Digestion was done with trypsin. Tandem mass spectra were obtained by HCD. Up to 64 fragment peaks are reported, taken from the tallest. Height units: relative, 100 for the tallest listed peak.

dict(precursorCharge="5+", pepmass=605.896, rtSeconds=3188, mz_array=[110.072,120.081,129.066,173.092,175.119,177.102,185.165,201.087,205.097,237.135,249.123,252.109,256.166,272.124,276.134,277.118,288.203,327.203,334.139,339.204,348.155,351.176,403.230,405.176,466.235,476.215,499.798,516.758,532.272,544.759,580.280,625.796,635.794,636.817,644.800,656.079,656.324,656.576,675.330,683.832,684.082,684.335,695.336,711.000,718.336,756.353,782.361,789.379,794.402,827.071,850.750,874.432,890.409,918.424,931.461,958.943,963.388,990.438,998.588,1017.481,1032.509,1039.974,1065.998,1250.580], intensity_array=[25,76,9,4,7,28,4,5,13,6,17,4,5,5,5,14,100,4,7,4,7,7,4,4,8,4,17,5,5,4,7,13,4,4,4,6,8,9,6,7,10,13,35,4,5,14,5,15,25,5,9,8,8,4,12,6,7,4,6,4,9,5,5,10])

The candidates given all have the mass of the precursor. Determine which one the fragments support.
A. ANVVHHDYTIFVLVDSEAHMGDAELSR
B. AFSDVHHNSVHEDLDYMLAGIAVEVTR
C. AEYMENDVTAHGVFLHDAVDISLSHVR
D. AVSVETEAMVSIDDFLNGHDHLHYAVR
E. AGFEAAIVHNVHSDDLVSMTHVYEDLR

The answer is E, AGFEAAIVHNVHSDDLVSMTHVYEDLR. Matches among the b and y ions: 2 for A, 1 for B, 2 for C, 5 for D and 25 for E.

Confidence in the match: 99%
Peaks accounted for: y2 (288.203), imm. F (120.081), y5 (695.336), int GF-CO (177.102), imm. H (110.072), y6 (794.402), int FE-CO (249.123), y13 2+ (789.379), int FE (277.118), y19 3+ (756.353), int GF (205.097), y10 2+ (625.796), y7 (931.461), y10 (1250.580), b2 (129.066), y8 (1032.509), y22 3+ (850.750), y23 3+ (874.432), y7 2+ (466.235), y15 2+ (890.409), y25 5+ (580.280), int GFE (334.139), y1 (175.119), int FEA (348.155), int VHN (351.176), int VH (237.135), y16 2+ (958.943), y11 2+ (675.330), y4 (532.272), int EAA (272.124), y8 2+ (516.758), int EA (201.087), int AAI (256.166), b15 2+ (782.361), y21 3+ (827.071), b3 (276.134), b4 (405.176), y3 (403.230), b5 (476.215), int EA-CO (173.092), int HN (252.109)